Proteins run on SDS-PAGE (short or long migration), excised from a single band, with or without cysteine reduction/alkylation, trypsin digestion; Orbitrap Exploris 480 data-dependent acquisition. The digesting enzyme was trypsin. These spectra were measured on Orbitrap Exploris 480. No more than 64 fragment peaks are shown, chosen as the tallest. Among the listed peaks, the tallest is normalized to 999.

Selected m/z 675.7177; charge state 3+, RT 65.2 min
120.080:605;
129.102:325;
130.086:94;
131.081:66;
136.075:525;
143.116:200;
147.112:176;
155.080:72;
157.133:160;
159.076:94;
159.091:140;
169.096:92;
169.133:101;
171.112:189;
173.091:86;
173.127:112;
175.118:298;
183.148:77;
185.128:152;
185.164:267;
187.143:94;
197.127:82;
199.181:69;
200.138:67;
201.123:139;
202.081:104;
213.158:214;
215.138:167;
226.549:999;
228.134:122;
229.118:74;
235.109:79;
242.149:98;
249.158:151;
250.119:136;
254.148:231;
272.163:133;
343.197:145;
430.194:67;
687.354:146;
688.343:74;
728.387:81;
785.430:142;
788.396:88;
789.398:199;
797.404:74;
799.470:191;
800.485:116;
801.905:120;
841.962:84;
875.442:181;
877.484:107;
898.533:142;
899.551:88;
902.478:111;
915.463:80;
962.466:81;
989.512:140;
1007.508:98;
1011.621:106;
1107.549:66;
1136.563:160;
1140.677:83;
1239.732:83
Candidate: GTLAINSEVEIVGIRPTQK
Match probability: 0.99
Could also be: nothing close
Error: +2.3 ppm; Share of listed intensity explained: 24%; Bond coverage: 10 of 18; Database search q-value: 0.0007
Assigned peaks:
  129.102 y1-H2O
  130.086 y1-NH3
  131.081 a2
  147.112 y1
  159.076 b2
  228.134 y4-H2O++
  254.148 b3-H2O
  272.163 b3
  343.197 b4
  785.430 y14++
  799.470 y7
  841.962 y15++
  877.484 y16++
  898.533 y8
  1011.621 y9
  1140.677 y10
  1239.732 y11